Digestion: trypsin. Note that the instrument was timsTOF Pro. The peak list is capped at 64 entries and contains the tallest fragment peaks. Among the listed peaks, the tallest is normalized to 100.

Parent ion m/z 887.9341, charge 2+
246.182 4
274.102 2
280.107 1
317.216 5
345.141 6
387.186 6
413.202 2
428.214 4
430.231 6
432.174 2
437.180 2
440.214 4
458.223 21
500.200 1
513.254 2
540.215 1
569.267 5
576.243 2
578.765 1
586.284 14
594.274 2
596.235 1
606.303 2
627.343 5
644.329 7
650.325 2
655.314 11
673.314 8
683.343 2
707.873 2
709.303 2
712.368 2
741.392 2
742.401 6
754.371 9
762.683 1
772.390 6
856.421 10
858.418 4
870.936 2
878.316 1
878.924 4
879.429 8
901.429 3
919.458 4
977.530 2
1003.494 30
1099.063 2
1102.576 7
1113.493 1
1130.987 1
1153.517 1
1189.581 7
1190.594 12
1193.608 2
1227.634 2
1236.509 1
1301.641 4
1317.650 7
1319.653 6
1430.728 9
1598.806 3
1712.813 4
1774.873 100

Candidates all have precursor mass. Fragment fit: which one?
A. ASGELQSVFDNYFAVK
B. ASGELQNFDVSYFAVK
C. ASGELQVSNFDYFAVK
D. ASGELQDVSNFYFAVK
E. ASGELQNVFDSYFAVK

Select A (ASGELQSVFDNYFAVK). b and y ions that find a matching peak: 16 for A, 9 for B, 11 for C, 9 for D and 9 for E.

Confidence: firm, 99%
Peak assignments: y2 (246.182), int SGE (274.102), y3 (317.216), b4 (345.141), int SGEL (387.186), int GELQ (428.214), a5 (430.231), b5-H2O (440.214), b5 (458.223), b6-NH3 (569.267), b6 (586.284), y5 (627.343), y11-H2O²⁺ (650.325), b7-H2O (655.314), b7 (673.314), y6 (741.392), b8-H2O (754.371), b8 (772.390), y7 (856.421), parent-H2O²⁺ (878.924), parent-NH3²⁺ (879.429), b9-H2O (901.429), b9 (919.458), y8 (1003.494), y9 (1102.576), y10 (1189.581), y11 (1317.650), y12 (1430.728), y14-H2O (1598.806), parent (1774.873)